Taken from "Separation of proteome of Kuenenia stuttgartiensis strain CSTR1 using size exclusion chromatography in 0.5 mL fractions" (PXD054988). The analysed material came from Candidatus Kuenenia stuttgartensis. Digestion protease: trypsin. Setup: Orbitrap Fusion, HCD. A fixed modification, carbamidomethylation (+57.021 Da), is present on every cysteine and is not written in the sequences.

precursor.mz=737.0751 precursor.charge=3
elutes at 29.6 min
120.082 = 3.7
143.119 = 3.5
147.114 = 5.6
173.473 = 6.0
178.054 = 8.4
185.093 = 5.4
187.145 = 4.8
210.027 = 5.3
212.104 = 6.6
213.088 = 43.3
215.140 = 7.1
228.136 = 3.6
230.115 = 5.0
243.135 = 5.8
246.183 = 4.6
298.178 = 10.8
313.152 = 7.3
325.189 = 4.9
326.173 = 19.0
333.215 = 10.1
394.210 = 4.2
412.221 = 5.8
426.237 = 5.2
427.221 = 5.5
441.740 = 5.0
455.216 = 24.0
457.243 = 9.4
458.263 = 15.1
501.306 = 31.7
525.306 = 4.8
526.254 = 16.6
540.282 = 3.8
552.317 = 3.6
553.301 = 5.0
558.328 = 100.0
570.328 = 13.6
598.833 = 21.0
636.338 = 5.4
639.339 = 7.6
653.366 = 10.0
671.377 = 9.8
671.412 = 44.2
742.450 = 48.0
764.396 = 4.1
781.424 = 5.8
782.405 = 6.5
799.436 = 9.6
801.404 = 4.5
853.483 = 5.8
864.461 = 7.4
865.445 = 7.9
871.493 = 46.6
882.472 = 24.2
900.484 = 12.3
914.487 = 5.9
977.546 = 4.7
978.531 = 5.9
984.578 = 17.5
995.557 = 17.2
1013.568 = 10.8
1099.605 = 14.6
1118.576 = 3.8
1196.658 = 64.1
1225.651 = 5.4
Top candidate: LTQNLTGATLPDIEAIGPASVK, high, 99%
Chemical formula: C97H165N25O33
Calculated mass: 2208.2002 Da
Share of listed intensity explained: 85%
Neutral mass: 2208.203 Da
Residues the ladder does not order: L1-T2, Q3-N4, G7-A8, P18-A19
Peak annotations:
147.114 y1
185.093 PD-CO internal
187.145 a2
212.104 TQ-H2O internal
213.088 PD internal
215.140 b2
228.136 NL internal
230.115 TQ internal
243.135 IE internal
246.183 y2
313.152 GPAS internal
325.189 b3-H2O
326.173 b3-NH3
333.215 y3
427.221 TLPD internal
455.216 PDIE internal
457.243 b4
501.306 y5
526.254 PDIEA internal
552.317 b5-H2O
553.301 b5-NH3
558.328 y6
570.328 b5
598.833 y12(2+)
639.339 PDIEAI internal
653.366 b6-H2O
671.377 b6
671.412 y7
742.450 y8
781.424 b8-H2O
782.405 b8-NH3
799.436 b8
853.483 y9-H2O
871.493 y9
882.472 b9-H2O
900.484 b9
984.578 y10
995.557 b10-H2O
1013.568 b10
1099.605 y11
1196.658 y12
1225.651 b12